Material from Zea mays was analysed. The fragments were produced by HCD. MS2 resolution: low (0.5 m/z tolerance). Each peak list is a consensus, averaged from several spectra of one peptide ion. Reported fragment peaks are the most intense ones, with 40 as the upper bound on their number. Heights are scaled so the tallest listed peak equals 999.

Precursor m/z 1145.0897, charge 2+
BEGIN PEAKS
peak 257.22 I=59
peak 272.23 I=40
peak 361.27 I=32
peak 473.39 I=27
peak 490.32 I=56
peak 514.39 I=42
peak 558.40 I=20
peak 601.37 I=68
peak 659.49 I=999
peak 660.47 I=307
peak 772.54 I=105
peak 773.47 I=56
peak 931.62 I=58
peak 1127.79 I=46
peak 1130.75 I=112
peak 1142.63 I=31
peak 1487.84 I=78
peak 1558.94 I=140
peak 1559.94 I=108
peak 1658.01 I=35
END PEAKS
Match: LQEFNVADNQLSGTIPSSLQK
Assignment confidence: 0.90
Modifications: none
Chemical formula: C99H161N27O35
Calculated mass: 2288.1648 Da
Residues the ladder does not order: L1-N5, D8-Q10, L11-T14, P16-K21
Peak annotations: 659.49 y6; 772.54 y7; 1130.75 y11; 1487.84 y14; 1558.94 y15; 1658.01 y16; 257.22 y2-18; 1142.63 b10-17; 490.32 a4; 660.47 y6 isotope; 773.47 y7 isotope; 1559.94 y15 isotope